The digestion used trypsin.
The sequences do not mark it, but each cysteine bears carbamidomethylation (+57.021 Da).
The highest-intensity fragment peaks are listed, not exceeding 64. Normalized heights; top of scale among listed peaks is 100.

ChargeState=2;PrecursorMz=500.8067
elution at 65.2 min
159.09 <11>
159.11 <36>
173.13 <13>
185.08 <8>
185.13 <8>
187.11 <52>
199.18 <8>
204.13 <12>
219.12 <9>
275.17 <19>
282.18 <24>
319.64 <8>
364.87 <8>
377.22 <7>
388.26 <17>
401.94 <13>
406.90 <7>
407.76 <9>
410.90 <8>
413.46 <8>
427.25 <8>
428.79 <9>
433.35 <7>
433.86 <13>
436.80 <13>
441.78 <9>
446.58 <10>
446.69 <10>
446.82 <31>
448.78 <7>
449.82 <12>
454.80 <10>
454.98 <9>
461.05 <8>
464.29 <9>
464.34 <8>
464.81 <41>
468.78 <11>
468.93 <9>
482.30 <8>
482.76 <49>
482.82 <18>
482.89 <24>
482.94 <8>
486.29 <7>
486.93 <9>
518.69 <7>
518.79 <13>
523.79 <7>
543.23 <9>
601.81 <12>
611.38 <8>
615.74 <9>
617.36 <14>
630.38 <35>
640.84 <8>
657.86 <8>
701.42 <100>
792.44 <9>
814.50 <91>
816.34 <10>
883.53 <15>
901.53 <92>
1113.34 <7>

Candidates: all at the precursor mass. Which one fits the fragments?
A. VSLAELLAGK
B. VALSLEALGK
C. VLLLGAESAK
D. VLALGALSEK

Option A. Count the b and y ions that match: 9 for A, 4 for B, 1 for C and 1 for D.

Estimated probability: 99%
Explained peaks: {"159.11": "a2", "185.13": "int LA", "187.11": "b2", "204.13": "y2", "275.17": "y3", "282.18": "b3-H2O", "388.26": "y4", "407.76": "y8++", "427.25": "int LAEL", "630.38": "y6", "701.42": "y7", "814.50": "y8", "883.53": "y9-H2O", "901.53": "y9"}